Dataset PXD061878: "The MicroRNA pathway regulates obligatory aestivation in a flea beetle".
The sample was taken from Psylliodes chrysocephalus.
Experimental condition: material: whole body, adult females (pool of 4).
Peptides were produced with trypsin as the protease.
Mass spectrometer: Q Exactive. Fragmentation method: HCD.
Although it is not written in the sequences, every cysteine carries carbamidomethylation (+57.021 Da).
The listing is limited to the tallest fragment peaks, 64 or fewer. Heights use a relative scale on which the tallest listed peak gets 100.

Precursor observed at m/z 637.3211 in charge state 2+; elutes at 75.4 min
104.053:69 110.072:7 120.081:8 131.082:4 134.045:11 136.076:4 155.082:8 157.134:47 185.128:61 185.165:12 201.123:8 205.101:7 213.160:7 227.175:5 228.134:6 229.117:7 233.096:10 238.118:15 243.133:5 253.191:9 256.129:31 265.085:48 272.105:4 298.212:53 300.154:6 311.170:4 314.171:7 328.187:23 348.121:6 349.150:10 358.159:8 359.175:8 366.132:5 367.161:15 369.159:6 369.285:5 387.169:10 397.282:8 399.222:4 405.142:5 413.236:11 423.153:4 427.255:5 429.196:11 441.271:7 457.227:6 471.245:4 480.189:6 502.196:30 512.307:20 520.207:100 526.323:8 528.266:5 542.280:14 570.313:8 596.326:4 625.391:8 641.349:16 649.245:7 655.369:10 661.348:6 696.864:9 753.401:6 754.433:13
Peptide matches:
- AILVDLEPGTMD	firm
Mods: none; Calculated monoisotopic mass: 1272.6272 Da; Backbone bonds with an ion: 10 of 11; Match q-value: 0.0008; Protein: Tubulin beta chain (PSYICH_LOCUS1846, A0A9P0G355); Position in protein: 63-74; Neutral mass: 1272.628 Da; Specificity: one end was not made by the enzyme
Peak annotations: 134.045: y1, 265.085: y2, 366.132: y3, 423.153: y4, 520.207: y5, 649.245: y6, 185.128: b2, 298.212: b3, 397.282: b4, 512.307: b5, 625.391: b6, 754.433: b7, 348.121: y3-H2O, 405.142: y4-H2O, 502.196: y5-H2O, 157.134: a2, 369.285: a4, 155.082: int(PG), 185.165: int(LV-CO), 201.123: int(DL-CO), 205.101: int(TM-CO), 213.160: int(LV), 227.175: int(IL), 229.117: int(DL), 233.096: int(TM), 238.118: int(PGT-H2O), 243.133: int(LE), 256.129: int(PGT), 328.187: int(LVD), 358.159: int(DLE), 387.169: int(PGTM), 441.271: int(ILVD), 457.227: int(VDLE), 104.053: imm M